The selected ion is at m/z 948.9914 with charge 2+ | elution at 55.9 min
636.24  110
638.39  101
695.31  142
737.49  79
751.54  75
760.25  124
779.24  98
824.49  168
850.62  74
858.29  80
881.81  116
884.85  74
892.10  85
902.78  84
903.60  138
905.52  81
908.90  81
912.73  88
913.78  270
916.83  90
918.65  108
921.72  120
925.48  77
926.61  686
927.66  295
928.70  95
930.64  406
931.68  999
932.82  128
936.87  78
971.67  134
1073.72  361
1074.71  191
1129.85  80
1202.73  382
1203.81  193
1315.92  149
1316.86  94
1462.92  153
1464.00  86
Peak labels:
| m/z | ion |
|---|---|
| 695.31 | b6 |
| 824.49 | b7 |
| 926.61 | y10 |
| 927.66 | y10 M+1 |
| 971.67 | b8 |
| 1073.72 | y11 |
| 1074.71 | y11 M+1 |
| 1202.73 | y12 |
| 1203.81 | y12 M+1 |
| 1315.92 | y13 |
| 1316.86 | y13 M+1 |
| 1462.92 | y14 |
| 1464.00 | y14 M+1 |
Top candidate: DYGVFIQ(+0.98)FPSGLSGLAPK
Posterior probability: 90%
Modifications: deamidation on Q7; Intensity explained: 44%; Protein match: Protein RRP5 homolog (PDCD11, Q14690); Protein positions: 741-758; Neutral mass: 1895.968 Da; Order not fixed by the main ion series: D1-V4, P9-K18

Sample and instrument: The sample was taken from Homo sapiens. The protease used was trypsin. MS2 resolution: low (0.5 m/z tolerance).